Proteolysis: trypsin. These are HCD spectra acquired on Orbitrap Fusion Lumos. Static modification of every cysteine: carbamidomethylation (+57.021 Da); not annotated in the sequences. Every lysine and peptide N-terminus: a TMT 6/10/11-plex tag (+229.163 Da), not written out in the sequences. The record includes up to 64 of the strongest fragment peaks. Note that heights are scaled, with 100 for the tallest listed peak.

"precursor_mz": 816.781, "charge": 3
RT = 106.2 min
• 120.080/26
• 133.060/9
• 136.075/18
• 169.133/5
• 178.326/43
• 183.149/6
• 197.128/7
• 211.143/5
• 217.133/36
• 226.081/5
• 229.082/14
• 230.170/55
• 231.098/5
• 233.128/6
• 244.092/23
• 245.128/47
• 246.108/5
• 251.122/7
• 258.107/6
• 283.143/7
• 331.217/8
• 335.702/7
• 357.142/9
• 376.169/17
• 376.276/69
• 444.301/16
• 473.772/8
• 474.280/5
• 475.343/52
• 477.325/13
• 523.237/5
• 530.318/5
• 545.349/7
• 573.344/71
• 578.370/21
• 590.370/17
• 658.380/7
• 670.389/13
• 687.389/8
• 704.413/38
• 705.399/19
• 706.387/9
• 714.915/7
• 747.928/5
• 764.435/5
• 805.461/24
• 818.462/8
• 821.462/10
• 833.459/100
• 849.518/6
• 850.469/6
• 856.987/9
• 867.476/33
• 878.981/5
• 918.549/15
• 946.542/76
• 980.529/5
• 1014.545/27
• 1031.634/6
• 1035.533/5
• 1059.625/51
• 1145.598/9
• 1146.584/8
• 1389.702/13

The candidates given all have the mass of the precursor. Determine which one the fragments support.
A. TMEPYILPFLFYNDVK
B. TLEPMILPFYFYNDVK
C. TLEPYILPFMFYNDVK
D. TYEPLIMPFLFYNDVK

(C)
b and y ions with a match: 7 for A, 10 for B, 14 for C and 9 for D.

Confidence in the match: 99%
Peaks accounted for: {"833.459": "b5", "946.542": "b6", "573.344": "b3", "376.276": "y1", "230.170": "cleaved tag", "475.343": "y2", "1059.625": "b7", "245.128": "int. PF", "704.413": "y4", "217.133": "int. PF-CO", "867.476": "y5", "1014.545": "y6", "120.080": "F immonium", "805.461": "a5", "136.075": "Y immonium", "376.169": "int. PFM", "590.370": "y3", "444.301": "b2", "918.549": "a6", "670.389": "b4", "1389.702": "y9", "687.389": "y4-NH3", "331.217": "b1", "545.349": "a3", "183.149": "int. LP-CO", "1031.634": "a7", "523.237": "int. PFMF", "211.143": "int. LP"}